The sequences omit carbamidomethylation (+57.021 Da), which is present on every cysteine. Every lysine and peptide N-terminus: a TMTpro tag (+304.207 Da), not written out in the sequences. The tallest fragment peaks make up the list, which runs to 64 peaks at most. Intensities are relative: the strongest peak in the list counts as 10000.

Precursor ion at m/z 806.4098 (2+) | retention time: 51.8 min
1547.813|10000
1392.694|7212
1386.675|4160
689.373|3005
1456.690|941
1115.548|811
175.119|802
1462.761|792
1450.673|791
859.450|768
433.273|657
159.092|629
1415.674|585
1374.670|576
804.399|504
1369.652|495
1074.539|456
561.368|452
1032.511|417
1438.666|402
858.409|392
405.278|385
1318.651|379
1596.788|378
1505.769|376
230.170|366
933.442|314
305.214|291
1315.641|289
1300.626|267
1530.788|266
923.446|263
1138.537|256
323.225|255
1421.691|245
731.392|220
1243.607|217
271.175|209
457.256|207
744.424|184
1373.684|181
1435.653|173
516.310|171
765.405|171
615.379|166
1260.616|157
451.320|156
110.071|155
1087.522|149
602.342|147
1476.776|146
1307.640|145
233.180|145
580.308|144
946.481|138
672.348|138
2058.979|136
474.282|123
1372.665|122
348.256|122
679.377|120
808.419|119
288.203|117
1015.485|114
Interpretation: QM(ox)VEDSQWLR
Posterior probability: 99%
Modifications: oxidation on M2
Intensity explained: 27%
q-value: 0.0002
Protein's organism: Rattus norvegicus
Residues the ladder does not order: none
Matched peaks:
159.092,imm W
175.119,y1
271.175,y2-17
288.203,y2
305.214,intact tag
405.278,a1
433.273,b1
457.256,y3-17
474.282,y3
516.310,b2-64
580.308,b2
602.342,y4
615.379,b3-64
672.348,y5-17
679.377,b3
689.373,y5
744.424,b4-64
804.399,y6
808.419,b4
859.450,b5-64
923.446,b5
933.442,y7
946.481,b6-64
1015.485,y8-17
1032.511,y8
1074.539,b7-64
1115.548,y9-64
1138.537,b7
1260.616,b8-64

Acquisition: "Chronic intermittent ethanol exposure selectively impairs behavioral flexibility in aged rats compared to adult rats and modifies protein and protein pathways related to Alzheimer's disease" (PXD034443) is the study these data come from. Source species: Rattus norvegicus. Sample details: material: hippocampus; time: young adult (8 weeks old at start); tmt mix: ethanol gavage and water gavage rats; fraction: 16. Proteolysis was carried out with trypsin. Run on Q Exactive HF.